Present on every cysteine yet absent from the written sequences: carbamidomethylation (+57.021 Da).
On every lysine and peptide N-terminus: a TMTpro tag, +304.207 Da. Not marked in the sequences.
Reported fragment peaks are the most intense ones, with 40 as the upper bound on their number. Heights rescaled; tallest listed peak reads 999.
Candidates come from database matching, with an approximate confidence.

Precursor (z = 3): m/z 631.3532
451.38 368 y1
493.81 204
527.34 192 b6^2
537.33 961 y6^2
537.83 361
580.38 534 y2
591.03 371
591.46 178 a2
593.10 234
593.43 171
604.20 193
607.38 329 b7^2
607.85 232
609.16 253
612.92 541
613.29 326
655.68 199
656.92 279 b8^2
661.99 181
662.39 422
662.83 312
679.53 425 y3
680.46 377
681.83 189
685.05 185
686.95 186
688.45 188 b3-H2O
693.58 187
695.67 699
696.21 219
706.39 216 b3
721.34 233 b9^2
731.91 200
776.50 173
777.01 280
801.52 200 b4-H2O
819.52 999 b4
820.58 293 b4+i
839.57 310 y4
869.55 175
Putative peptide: WQSIPHCVEK - 99%
Chemical formula: C73[13C]14H136N18[15N]4O22S; Monoisotopic mass: 1891.0271 Da; Precursor mass error: +5.6 ppm; Intensity explained: 45%; Bonds covered: 6 of 9; Protein match: Complement factor H (CFH, H9H3P6); Location: 858-867; Observed mass: 1891.038 Da

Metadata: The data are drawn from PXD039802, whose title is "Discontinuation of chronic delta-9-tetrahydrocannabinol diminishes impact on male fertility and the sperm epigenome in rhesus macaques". Source organism: Macaca mulatta. Sample conditions: run type: fraction series; material: seminal fluid; mixed conditions: pre-THC, moderate THC, heavy THC and post-discontinuation samples plus pooled reference. Proteins were cut into peptides with trypsin. MS instrument: Orbitrap Fusion. Expect fragment mass errors of up to 0.5 m/z.